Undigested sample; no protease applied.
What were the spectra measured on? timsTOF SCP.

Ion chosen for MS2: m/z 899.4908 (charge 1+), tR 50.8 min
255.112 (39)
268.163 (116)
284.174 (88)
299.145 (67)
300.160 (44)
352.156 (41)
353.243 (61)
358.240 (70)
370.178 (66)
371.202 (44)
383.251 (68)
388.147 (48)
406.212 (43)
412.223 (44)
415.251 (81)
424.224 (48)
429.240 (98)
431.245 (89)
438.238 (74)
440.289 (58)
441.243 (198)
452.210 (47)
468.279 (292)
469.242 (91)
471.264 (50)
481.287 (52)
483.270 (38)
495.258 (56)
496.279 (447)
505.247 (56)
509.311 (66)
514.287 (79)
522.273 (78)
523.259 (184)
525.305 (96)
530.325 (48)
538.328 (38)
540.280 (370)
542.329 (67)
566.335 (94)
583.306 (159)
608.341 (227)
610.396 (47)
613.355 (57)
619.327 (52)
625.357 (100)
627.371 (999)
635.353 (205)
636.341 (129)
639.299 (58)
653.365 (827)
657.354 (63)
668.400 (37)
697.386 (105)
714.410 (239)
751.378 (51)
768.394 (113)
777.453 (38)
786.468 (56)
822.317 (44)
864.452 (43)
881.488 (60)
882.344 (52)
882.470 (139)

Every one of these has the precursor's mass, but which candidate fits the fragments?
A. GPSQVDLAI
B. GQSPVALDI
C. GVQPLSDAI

The answer is B. Count of matched b and y ions: 5 for A, 9 for B and 1 for C.

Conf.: very high, 99%
Ions assigned: 431.245 y(4)+, 530.325 y(5)+, 627.371 y(6)+, 714.410 y(7)+, 370.178 b(4)+, 469.242 b(5)+, 540.280 b(6)+, 653.365 b(7)+, 768.394 b(8)+, 352.156 b(4)-H2O+, 452.210 b(5)-NH3+, 522.273 b(6)-H2O+, 523.259 b(6)-NH3+, 635.353 b(7)-H2O+, 636.341 b(7)-NH3+, 751.378 b(8)-NH3+, 441.243 a(5)+, 881.488 prec-H2O+, 882.470 prec-NH3+, 268.163 PVA internal, 300.160 ALD internal, 412.223 QSPV internal, 496.279 PVALD internal